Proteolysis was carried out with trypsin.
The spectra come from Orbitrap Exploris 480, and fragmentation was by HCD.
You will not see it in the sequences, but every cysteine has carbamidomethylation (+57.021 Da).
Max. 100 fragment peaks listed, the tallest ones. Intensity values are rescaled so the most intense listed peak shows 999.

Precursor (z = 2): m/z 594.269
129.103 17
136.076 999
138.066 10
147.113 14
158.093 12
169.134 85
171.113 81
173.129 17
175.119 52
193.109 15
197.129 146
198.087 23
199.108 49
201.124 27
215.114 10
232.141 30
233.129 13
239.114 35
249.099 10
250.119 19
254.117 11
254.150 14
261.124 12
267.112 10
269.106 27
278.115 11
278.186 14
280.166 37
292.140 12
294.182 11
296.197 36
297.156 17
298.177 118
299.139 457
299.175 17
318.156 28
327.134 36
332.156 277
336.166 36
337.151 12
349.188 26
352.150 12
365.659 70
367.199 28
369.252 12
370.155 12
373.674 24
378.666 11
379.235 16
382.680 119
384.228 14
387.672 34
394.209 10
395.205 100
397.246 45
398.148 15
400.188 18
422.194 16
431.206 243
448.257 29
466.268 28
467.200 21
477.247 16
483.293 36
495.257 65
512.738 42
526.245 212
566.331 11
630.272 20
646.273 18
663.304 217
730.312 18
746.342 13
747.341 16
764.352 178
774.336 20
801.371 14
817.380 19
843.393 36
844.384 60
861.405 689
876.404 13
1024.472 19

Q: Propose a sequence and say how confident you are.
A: YYPTHMYGR
Confidence: confident

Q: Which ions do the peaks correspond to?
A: imm Y (136.076); y1-NH3 (158.093); internal-PT-CO (171.113); y1 (175.119); internal-PT (199.108); y2-NH3 (215.114); y2 (232.141); internal-YP-CO (233.129); internal-TH (239.114); internal-YP (261.124); internal-HM (269.106); a2 (299.139); internal-PTH-H2O (318.156); b2 (327.134); y5^2 (332.156); internal-PTH (336.166); internal-THM (370.155); y6-H2O^2 (373.674); y6^2 (382.680); y3 (395.205); y7^2 (431.206); y8^2 (512.738); y4 (526.245); internal-PTHMY (630.272); y5-NH3 (646.273); y5 (663.304); y6-H2O (746.342); y6 (764.352); y7-H2O (843.393); y7-NH3 (844.384); y7 (861.405); y8 (1024.472)